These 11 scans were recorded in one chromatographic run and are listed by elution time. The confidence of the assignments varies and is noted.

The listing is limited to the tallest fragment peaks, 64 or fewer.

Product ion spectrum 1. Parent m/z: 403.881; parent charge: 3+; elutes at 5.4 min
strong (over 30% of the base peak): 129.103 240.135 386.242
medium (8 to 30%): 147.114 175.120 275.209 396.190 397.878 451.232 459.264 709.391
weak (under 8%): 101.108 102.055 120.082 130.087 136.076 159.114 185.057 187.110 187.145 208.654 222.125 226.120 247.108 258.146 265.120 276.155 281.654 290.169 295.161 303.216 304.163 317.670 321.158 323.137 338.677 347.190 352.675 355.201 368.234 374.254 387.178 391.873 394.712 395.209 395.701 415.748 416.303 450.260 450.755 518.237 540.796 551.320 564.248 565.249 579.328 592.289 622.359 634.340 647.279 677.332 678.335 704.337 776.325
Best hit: EYSREEIKR (good)
Fragment matches: 101.108: immonium K | 102.055: a1 | 136.076: immonium Y | 175.120: y1 | 208.654: y3++ | 265.120: a2 | 303.216: y2 | 397.878: parent-H2O+++ | 415.748: y6++ | 416.303: y3 | 450.260: y7-H2O++ | 450.755: y7-NH3++ | 459.264: y7++ | 518.237: b4-H2O | 540.796: y8++ | 647.279: b5-H2O | 776.325: b6-H2O

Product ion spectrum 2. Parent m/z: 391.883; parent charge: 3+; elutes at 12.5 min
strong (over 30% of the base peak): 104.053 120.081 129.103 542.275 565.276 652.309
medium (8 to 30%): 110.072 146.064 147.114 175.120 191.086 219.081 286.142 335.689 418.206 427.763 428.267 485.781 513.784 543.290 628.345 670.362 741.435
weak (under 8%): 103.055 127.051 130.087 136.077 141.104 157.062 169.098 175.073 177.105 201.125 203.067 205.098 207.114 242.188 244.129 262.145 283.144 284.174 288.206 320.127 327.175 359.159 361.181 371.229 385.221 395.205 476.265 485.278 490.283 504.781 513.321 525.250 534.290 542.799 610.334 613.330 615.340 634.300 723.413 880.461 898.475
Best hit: FGDLLDKTHK (firm)
Fragment matches: 110.072: immonium H | 120.081: immonium F | 129.103: y1-H2O | 130.087: y1-NH3 | 147.114: y1 | 177.105: a2 | 205.098: b2 | 284.174: y2 | 286.142: internal-GDL | 320.127: b3 | 385.221: y3 | 395.205: b7++ | 427.763: y7++ | 476.265: y8-H2O++ | 485.278: y8++ | 504.781: y9-H2O++ | 513.321: y4 | 513.784: y9++ | 610.334: y5-H2O | 628.345: y5 | 723.413: y6-H2O | 741.435: y6

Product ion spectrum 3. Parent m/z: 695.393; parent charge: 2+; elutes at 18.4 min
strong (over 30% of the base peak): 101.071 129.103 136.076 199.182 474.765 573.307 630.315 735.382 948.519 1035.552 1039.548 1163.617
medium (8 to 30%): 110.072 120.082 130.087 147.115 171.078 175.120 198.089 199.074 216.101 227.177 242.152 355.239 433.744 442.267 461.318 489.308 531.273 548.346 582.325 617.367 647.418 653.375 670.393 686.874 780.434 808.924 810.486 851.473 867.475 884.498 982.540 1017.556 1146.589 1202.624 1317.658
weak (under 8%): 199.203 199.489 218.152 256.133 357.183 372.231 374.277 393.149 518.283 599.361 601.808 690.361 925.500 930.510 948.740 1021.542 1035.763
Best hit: LIQSPAYQASLAK (firm)
Fragment matches: 101.071: immonium Q | 129.103: y1-H2O | 130.087: y1-NH3 | 136.076: immonium Y | 147.115: y1 | 198.089: internal-QS-H2O | 199.182: a2 | 216.101: internal-QS | 218.152: y2 | 227.177: b2 | 242.152: internal-IQ | 256.133: internal-SPA | 355.239: b3 | 442.267: b4 | 474.765: y9++ | 489.308: y5 | 518.283: y10++ | 573.307: y11-H2O++ | 599.361: y6-H2O | 617.367: y6 | 686.874: parent-NH3++ | 780.434: y7 | 851.473: y8 | 930.510: y9-H2O | 948.519: y9 | 1017.556: y10-H2O | 1035.552: y10 | 1146.589: y11-NH3 | 1163.617: y11
Another precursor seems to contribute: QGIKTAAVDYGGDYVSSVKK (3+, m/z 696.04): 374.277: y3 | 548.346: y5 | 647.418: y6 | 670.393: b7 | 1039.548: y10 | 1202.624: y11

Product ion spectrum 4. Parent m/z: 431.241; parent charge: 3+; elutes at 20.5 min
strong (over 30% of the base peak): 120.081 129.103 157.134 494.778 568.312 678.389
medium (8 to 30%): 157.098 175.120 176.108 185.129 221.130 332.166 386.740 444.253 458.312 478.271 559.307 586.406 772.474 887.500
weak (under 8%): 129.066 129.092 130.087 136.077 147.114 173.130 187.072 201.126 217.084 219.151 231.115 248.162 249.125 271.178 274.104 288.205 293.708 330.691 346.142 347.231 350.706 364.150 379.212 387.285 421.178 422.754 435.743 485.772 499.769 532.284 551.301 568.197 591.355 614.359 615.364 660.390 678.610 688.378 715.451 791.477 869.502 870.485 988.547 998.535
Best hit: GVFTDGEKAVLR (firm)
Fragment matches: 120.081: immonium F | 129.103: a2 | 157.098: b2 | 175.120: y1 | 187.072: internal-GE | 217.084: internal-TD | 221.130: internal-FT-CO | 231.115: internal-FT-H2O | 249.125: internal-FT | 271.178: y2-NH3 | 274.104: internal-TDG | 288.205: y2 | 293.708: y5++ | 346.142: internal-FTD-H2O | 364.150: internal-FTD | 379.212: y10+++ | 386.740: y7++ | 421.178: internal-FTDG | 435.743: y8-NH3++ | 444.253: y8++ | 458.312: y4 | 485.772: y9-H2O++ | 494.778: y9++ | 559.307: b11++ | 568.312: y10++ | 586.406: y5 | 715.451: y6 | 772.474: y7 | 887.500: y8 | 988.547: y9
Another precursor seems to contribute: ALSLMVTK (2+, m/z 431.76): 147.114: y1 | 185.129: b2 | 248.162: y2 | 347.231: y3 | 478.271: y4 | 591.355: y5 | 678.389: y6 | 791.477: y7

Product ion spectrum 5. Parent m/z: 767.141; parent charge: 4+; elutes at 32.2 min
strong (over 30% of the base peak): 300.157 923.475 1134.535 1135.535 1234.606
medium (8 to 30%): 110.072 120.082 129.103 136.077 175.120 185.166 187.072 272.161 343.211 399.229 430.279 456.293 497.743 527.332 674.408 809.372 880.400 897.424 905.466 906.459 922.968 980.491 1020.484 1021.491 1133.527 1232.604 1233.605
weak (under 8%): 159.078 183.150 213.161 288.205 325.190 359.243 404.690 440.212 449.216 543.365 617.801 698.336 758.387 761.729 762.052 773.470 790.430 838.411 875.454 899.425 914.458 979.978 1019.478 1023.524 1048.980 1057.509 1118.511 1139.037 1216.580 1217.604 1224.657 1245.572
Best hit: QGDFHIGAAPINPSELGHNSSYVFALPAR (good)
Fragment matches: 110.072: immonium H | 120.082: immonium F | 136.077: immonium Y | 175.120: y1 | 325.190: internal-PIN | 343.211: y3 | 404.690: b8-H2O++ | 440.212: b9-H2O++ | 449.216: b9++ | 456.293: y4 | 497.743: b10++ | 527.332: y5 | 674.408: y6 | 698.336: b6 | 773.470: y7 | 809.372: b8-NH3 | 880.400: b9-NH3 | 897.424: b9 | 914.458: y17-NH3++ | 922.968: y17++ | 923.475: y17++ M+1 | 979.978: y18++ | 1224.657: y11
Another precursor seems to contribute: DAIVNDDDMIAALR (2+, m/z 766.38): 187.072: b2 | 288.205: y2 | 300.157: b3 | 359.243: y3 | 430.279: y4 | 543.365: y5 | 1133.527: y10 | 1232.604: y11

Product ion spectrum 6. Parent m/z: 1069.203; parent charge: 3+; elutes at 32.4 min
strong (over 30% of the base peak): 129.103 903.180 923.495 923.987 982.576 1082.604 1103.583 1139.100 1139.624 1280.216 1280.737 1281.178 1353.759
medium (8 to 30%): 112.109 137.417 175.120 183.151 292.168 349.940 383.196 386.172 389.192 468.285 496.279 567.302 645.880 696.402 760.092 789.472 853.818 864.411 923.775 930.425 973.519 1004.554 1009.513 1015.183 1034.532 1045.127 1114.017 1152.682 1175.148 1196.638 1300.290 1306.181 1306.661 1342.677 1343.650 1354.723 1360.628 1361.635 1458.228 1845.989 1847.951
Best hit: YKTMAGYDAPYVPGWDTHGLPIEQQVIR (tentative)
Fragment matches: 175.120: y1 | 292.168: b2 | 923.495: y16++ | 930.425: b8 | 982.576: y8 | 1152.682: y10 | 1306.181: y23++ | 1360.628: b12 | 1361.635: b12 M+1 | 1845.989: y16

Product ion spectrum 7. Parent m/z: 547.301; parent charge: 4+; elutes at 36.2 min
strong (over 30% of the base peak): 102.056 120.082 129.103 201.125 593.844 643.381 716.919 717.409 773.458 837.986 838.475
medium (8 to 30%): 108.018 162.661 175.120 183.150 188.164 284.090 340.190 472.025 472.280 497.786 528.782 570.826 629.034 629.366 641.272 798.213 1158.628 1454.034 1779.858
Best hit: EGDPLEIFVDREGEVILKK (good)
Fragment matches: 102.056: a1 | 120.082: immonium F | 129.103: y1-H2O | 284.090: b3-H2O | 340.190: internal-PLE | 472.025: y16++++ | 472.280: y16++++ M+1 | 593.844: y10++ | 629.034: y16+++ | 629.366: y16+++ M+1 | 641.272: b6 | 643.381: y11++ | 716.919: y12++ | 773.458: y13++ | 837.986: y14++

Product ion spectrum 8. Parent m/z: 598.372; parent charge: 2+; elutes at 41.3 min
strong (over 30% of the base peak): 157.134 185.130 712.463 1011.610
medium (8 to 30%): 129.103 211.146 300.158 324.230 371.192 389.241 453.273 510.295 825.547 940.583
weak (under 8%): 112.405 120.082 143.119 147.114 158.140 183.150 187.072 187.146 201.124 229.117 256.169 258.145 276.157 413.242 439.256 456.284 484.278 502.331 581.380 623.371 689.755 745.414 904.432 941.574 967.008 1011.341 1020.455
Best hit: LAVVLDVPLEK (good)
Fragment matches: 129.103: y1-H2O | 147.114: y1 | 157.134: a2 | 158.140: a2 M+1 | 183.150: internal-PL-CO | 185.130: b2 | 211.146: internal-PL | 258.145: y2-H2O | 276.157: y2 | 389.241: y3 | 439.256: internal-VPLE | 1011.610: y9

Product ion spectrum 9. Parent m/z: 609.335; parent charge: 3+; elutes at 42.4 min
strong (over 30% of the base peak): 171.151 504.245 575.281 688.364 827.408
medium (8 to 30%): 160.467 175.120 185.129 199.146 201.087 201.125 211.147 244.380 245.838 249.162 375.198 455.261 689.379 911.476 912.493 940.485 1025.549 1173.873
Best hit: VVPLMIEENILAEAER (firm)
Fragment matches: 171.151: a2 | 175.120: y1 | 185.129: internal-LA | 199.146: b2 | 201.087: internal-AE | 211.147: internal-PL | 375.198: y3 | 504.245: y4 | 575.281: y5 | 688.364: y6 | 911.476: b8 | 1025.549: b9

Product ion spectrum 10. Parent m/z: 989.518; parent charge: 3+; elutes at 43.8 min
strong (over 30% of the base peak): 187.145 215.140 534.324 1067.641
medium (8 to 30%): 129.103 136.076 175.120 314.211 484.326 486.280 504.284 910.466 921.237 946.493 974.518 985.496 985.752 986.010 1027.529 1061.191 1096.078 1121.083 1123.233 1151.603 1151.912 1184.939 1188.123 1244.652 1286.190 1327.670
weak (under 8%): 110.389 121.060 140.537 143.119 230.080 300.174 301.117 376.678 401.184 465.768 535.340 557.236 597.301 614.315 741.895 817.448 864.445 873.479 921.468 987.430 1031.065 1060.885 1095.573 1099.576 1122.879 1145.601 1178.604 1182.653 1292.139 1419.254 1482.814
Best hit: TLVANDLWYFYVNNADPPFNKPLVR (good)
Fragment matches: 136.076: immonium Y | 175.120: y1 | 187.145: a2 | 215.140: b2 | 230.080: internal-ND | 300.174: internal-LW | 301.117: internal-AND | 314.211: b3 | 484.326: y4 | 534.324: y9++ | 614.315: b6 | 1027.529: y17++ | 1067.641: y9

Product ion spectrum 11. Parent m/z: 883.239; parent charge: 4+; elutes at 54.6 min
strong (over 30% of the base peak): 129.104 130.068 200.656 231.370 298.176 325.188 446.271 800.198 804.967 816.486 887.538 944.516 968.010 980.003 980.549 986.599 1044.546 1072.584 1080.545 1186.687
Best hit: LTTPLIKKDGEFVEASWDEALSLVAEKLGEIK (tentative)
Fragment matches: 129.104: y1-H2O | 298.176: b3-H2O | 816.486: y7 | 944.516: y17++ | 986.599: y9 | 1044.546: y19++ | 1080.545: b19++ | 1186.687: y11

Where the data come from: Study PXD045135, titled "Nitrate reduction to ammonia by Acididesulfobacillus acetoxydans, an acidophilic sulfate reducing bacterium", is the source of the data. The sample was taken from Acididesulfobacillus acetoxydans. Acididesulfobacillus acetoxydans, an acidophilic sulfate reducer, was grown with nitrate or sulfate as electron acceptor to find enzymes of dissimilatory nitrate reduction to ammonium. Comparative proteomics of four biological replicates per condition was performed. Sample conditions: strain: DSM 29876; material: cells; medium: anoxic basal medium with glycerol and yeast extract; time: mid-exponential phase; treatment: nitrate as electron acceptor (20 mM nitrate). Peptides were generated by digestion with trypsin. Data were collected with HCD fragmentation on Orbitrap Exploris 480.